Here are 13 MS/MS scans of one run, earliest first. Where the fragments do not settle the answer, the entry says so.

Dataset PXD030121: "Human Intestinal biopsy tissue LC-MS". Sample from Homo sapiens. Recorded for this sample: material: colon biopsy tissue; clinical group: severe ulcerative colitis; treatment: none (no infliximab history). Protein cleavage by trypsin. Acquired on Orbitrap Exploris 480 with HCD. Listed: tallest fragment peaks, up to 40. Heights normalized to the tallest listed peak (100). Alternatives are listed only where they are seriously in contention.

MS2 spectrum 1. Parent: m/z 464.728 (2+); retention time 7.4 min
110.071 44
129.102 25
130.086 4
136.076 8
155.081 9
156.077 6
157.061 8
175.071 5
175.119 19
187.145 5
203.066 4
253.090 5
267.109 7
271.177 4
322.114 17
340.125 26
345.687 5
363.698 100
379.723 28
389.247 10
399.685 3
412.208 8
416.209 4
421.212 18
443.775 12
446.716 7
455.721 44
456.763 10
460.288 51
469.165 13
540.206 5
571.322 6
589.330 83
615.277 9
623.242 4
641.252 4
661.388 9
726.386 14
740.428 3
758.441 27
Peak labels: 175.119 (y1), 389.247 (y3), 460.288 (y4), 589.330 (y5), 726.386 (y6), 363.698 (y6^2), 421.212 (y7^2), 203.066 (b2), 340.125 (b3), 469.165 (b4), 540.206 (b5), 641.252 (b6), 271.177 (y2-NH3), 571.322 (y5-H2O), 412.208 (y7-H2O^2), 322.114 (b3-H2O), 623.242 (b6-H2O), 175.071 (a2), 455.721 (p-H2O^2), 267.109 (int HE), 110.071 (immonium H)
Peptide call: SDHEATLR
Match probability: 0.99

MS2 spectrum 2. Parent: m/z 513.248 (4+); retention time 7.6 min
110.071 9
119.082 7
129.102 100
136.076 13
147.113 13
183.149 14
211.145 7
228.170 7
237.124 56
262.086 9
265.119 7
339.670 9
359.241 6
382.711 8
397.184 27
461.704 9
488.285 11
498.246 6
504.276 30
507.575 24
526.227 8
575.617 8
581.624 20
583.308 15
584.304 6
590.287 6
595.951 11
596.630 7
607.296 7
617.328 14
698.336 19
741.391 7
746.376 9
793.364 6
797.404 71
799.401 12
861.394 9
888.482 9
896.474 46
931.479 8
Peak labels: 147.113 (y1), 931.479 (y8), 595.951 (y15^3), 265.119 (b2), 129.102 (y1-H2O), 237.124 (a2), 110.071 (immonium H), 136.076 (immonium Y)
Peptide call: TYTC[+57.0215]NVDHKPSNTK[+43.0058]VDK
Match probability: 0.15
Alternatives: TYTC[+57.0215]NVDHK[+43.0058]PSNTKVDK (confidence 0.15)

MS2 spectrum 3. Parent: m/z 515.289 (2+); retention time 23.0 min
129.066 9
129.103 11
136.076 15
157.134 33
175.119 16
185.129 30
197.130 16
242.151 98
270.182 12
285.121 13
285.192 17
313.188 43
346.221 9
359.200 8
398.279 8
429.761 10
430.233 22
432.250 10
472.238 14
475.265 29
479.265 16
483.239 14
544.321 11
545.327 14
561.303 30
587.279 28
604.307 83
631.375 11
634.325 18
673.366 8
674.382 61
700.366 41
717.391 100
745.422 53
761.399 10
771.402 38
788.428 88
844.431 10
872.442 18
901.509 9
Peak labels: 175.119 (y1), 346.221 (y2), 475.265 (y3), 604.307 (y4), 717.391 (y5), 359.200 (y5^2), 788.428 (y6), 901.509 (y7), 129.066 (b2), 242.151 (b3), 313.188 (b4), 587.279 (y4-NH3), 700.366 (y5-NH3), 771.402 (y6-NH3), 285.192 (a4), 157.134 (int AL-CO), 185.129 (int AL)
Peptide call: GALALEEK[+43.0058]R
Match probability: 0.90

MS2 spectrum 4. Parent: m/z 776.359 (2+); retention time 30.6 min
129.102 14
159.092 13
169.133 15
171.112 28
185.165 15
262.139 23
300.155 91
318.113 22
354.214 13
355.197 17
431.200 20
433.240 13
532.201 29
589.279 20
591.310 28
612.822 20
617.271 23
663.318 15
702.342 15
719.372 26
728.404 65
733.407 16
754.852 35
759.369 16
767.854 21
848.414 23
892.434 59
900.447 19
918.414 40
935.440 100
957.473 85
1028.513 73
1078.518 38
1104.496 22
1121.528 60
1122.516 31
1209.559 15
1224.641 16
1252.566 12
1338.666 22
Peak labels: 262.139 (y2), 433.240 (y3), 591.310 (y5), 719.372 (y6), 848.414 (y7), 935.440 (y8), 1121.528 (y9), 1252.566 (y10), 171.112 (b2), 300.155 (b3), 431.200 (b4), 617.271 (b5), 129.102 (y1-H2O), 702.342 (y6-NH3), 918.414 (y8-NH3), 1104.496 (y9-NH3), 589.279 (a5), 767.854 (p-NH3^2), 318.113 (int GEM), 159.092 (immonium W)
Peptide call: LGEMWSEQSAK[+43.0058]DK
Match probability: 0.90

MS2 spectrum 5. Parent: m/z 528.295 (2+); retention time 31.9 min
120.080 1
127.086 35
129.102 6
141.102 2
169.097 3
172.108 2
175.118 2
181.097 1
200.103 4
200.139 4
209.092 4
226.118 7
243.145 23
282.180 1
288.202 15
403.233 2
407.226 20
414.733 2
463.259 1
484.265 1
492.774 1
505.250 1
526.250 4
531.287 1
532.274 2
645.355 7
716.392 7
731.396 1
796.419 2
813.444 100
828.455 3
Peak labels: 175.118 (y1), 288.202 (y2), 403.233 (y3), 532.274 (y4), 645.355 (y5), 716.392 (y6), 813.444 (y7), 407.226 (y7^2), 492.774 (y8^2), 243.145 (b2), 796.419 (y7-NH3), 484.265 (y8-NH3^2), 226.118 (b2-NH3), 141.102 (int PA-CO), 169.097 (int PA), 282.180 (int PAL), 526.250 (int PALED)
Peptide call: AK[+43.0058]PALEDLR
Match probability: 0.90

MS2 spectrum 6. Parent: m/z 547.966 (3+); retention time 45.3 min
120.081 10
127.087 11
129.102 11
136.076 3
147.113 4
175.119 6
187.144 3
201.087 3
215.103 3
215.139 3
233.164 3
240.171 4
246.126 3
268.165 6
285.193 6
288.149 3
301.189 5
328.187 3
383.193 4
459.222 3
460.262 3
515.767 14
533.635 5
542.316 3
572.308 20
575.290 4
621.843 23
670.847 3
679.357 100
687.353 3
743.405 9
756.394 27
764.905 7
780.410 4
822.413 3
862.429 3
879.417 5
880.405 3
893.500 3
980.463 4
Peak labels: 175.119 (y1), 460.262 (y3), 575.290 (y4), 288.149 (y4^2), 459.222 (y7^2), 515.767 (y8^2), 572.308 (y9^2), 621.843 (y10^2), 679.357 (y11^2), 764.905 (y12^2), 285.193 (b2), 670.847 (y11-NH3^2), 756.394 (y12-NH3^2), 268.165 (b2-NH3), 383.193 (b3-NH3), 215.103 (int DV), 328.187 (int DVL)
Peptide call: LK[+43.0058]DVLLQVDDERR
Match probability: 0.85

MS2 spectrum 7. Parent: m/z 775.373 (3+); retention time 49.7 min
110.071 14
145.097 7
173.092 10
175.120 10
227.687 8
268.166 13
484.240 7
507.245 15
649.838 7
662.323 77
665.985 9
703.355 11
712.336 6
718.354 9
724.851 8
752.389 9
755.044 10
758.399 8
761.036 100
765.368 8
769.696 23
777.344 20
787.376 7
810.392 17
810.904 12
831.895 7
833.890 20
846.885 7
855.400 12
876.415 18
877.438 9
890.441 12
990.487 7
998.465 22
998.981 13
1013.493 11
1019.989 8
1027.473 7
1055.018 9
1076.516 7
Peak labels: 175.120 (y1), 662.323 (y5), 777.344 (y6), 876.415 (y7), 1013.493 (y8), 507.245 (y8^2), 765.368 (y12^2), 833.890 (y13^2), 890.441 (y14^2), 998.465 (y16^2), 665.985 (y16^3), 1055.018 (y17^2), 724.851 (b12^2), 831.895 (b14^2), 769.696 (p-NH3^3), 110.071 (immonium H)
Peptide call: SQLSELHC[+57.0215]DKLHVDPENFR
Match probability: 0.99

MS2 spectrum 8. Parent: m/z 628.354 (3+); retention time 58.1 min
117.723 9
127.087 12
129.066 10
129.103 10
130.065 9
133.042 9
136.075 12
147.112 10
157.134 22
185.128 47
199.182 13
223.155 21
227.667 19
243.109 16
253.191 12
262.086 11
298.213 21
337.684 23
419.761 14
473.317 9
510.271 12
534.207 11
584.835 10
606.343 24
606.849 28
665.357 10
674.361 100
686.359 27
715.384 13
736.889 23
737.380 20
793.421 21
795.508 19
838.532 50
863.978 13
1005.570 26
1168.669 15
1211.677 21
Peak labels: 147.112 (y1), 419.761 (y7^2), 1211.677 (y10), 606.343 (y10^2), 686.359 (y11^2), 736.889 (y12^2), 793.421 (y13^2), 185.128 (b2), 298.213 (b3), 129.103 (y1-H2O), 157.134 (a2), 133.042 (immonium C(cam)), 606.849 (y10^2+i)
Peptide call: IAILTC[+57.0215]PFEPPK[+43.0058]PKTK
Match probability: 0.70
Alternatives: IAILTC[+57.0215]PFEPPKPK[+43.0058]TK (confidence 0.05)

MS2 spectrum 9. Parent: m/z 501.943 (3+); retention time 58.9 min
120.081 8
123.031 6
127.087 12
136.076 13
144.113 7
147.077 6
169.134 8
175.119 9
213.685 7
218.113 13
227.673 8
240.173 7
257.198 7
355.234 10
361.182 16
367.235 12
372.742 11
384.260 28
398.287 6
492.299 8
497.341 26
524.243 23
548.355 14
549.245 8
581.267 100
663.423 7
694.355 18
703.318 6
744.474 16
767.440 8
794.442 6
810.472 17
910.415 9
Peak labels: 175.119 (y1), 361.182 (y3), 524.243 (y4), 581.267 (y5), 694.355 (y6), 910.415 (y8), 384.260 (b3), 497.341 (b4), 810.472 (b7), 367.235 (b3-NH3), 240.173 (b4-H2O^2), 663.423 (b6-H2O), 144.113 (a1), 257.198 (a2), 136.076 (immonium Y)
Peptide call: K[+43.0058]LVIPSELGYGER
Match probability: 0.50
Alternatives: [+43.0058]-KLVIPSELGYGER (confidence 0.40)

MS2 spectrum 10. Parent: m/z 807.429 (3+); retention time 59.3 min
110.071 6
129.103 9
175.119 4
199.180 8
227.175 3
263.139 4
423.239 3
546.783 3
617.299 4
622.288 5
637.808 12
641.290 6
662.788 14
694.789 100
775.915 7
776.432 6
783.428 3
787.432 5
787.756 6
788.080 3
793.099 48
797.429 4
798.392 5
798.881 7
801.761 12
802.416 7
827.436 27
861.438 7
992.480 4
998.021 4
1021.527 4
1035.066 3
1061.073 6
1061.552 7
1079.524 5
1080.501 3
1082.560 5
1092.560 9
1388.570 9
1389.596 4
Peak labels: 175.119 (y1), 617.299 (y5), 827.436 (y7), 1021.527 (y9), 1092.560 (y10), 546.783 (y10^2), 1061.073 (y19^2), 797.429 (b14^2), 801.761 (p-NH3^3), 110.071 (immonium H)
Peptide call: K[+43.0058]QGLEQFINKVAGHPLAQNER
Match probability: 0.30
Alternatives: KQGLEQFINK[+43.0058]VAGHPLAQNER (confidence 0.10)

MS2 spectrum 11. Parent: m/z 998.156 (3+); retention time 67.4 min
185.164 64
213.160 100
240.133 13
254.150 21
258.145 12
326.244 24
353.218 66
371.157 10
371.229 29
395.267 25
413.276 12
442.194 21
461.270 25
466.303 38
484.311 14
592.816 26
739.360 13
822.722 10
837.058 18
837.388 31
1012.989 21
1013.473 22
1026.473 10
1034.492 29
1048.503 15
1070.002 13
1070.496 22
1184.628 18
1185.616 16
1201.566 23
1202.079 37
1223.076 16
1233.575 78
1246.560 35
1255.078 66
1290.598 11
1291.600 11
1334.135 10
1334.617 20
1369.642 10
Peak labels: 461.270 (y4), 739.360 (y6), 1290.598 (y10), 1034.492 (y17^2), 1070.002 (y18^2), 1255.078 (y22^2), 213.160 (b2), 326.244 (b3), 413.276 (b4), 484.311 (b5), 1223.076 (y22-CH4SO^2), 1246.560 (y22-NH3^2), 395.267 (b4-H2O), 466.303 (b5-H2O), 185.164 (a2), 371.157 (int PSAD), 442.194 (int PSADA), 1070.496 (y18^2+i), 1291.600 (y10+i)
Peptide call: VIISAPSADAPMFVM[+15.9949]GVNHEK[+43.0058]YDNSLK
Match probability: 0.20
Alternatives: VIISAPSADAPM[+15.9949]FVMGVNHEK[+43.0058]YDNSLK (confidence 0.10)

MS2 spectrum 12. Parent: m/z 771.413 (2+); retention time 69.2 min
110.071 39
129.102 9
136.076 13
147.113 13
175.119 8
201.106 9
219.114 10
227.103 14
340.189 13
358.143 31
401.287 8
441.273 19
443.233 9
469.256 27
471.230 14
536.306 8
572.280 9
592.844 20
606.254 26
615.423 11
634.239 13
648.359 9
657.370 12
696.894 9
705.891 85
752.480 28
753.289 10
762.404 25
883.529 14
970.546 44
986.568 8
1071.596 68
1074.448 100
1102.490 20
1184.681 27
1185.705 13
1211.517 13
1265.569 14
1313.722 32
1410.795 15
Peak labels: 175.119 (y1), 401.287 (y3), 615.423 (y5), 752.480 (y6), 883.529 (y7), 970.546 (y8), 1071.596 (y9), 536.306 (y9^2), 1184.681 (y10), 592.844 (y10^2), 1313.722 (y11), 657.370 (y11^2), 1410.795 (y12), 705.891 (y12^2), 358.143 (b3), 471.230 (b4), 572.280 (b5), 648.359 (y11-H2O^2), 696.894 (y12-H2O^2), 201.106 (a2), 443.233 (a4), 762.404 (p-H2O^2), 227.103 (int PE), 340.189 (int PEL), 110.071 (immonium H)
Peptide call: MPELTSMHTLLLR
Match probability: 0.99

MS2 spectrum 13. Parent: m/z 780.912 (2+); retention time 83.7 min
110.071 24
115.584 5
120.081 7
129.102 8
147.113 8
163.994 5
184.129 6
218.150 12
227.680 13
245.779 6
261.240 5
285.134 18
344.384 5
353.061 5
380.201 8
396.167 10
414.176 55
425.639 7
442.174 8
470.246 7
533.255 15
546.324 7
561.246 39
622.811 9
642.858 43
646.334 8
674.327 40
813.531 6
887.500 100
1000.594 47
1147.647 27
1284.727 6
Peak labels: 147.113 (y1), 218.150 (y2), 546.324 (y5), 887.500 (y8), 1000.594 (y9), 1147.647 (y10), 1284.727 (y11), 642.858 (y11^2), 414.176 (b3), 561.246 (b4), 674.327 (b5), 622.811 (b10^2), 129.102 (y1-H2O), 396.167 (b3-H2O), 646.334 (a5), 285.134 (int HF), 110.071 (immonium H), 120.081 (immonium F)
Peptide call: FEHFLPMLQTVAK
Match probability: 0.99